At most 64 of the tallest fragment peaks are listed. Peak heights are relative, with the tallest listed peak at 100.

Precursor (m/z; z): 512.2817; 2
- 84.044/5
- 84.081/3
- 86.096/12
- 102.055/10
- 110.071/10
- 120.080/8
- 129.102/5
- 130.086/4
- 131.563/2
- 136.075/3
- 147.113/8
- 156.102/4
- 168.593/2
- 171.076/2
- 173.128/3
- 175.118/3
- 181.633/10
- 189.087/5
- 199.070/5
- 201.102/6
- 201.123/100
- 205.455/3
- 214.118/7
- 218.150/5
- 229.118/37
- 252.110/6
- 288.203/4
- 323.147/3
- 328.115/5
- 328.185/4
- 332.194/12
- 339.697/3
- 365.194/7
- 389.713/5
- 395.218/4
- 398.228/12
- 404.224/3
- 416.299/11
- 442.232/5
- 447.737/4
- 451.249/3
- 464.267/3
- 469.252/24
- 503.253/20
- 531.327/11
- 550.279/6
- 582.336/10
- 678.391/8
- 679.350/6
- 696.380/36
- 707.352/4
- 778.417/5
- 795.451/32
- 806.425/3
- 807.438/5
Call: DIVNIHNAK (prob. 99%)
PTMs: none; Calculated monoisotopic mass: 1022.5509 Da; Matched intensity: 68%; Bond coverage: 7 of 8; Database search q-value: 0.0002; Precursor neutral mass: 1022.549 Da; Order not fixed by the main ion series: D1-I2
What each peak is:
84.081	imm K-17
86.096	imm L/I
110.071	imm H
129.102	y1-18
130.086	y1-17
147.113	y1
201.123	a2
214.118	int. VN
218.150	y2
229.118	b2
252.110	int. HN
323.147	int. HNA
328.185	b3
332.194	y3
365.194	int. NIH
389.713	y7-17^2
398.228	y7^2
442.232	b4
469.252	y4
582.336	y5
679.350	y6-17
696.380	y6
778.417	y7-17
795.451	y7
806.425	b7

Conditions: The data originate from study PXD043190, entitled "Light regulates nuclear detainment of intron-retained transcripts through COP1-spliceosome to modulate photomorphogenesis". This one is from Arabidopsis thaliana. Sample conditions: genotype: DCS3 overexpression (HA tag); treatment: immunoprecipitation bait DCS3 (HA tag). Proteolytic enzyme: trypsin. The instrument was Orbitrap Fusion, and the fragmentation method was HCD.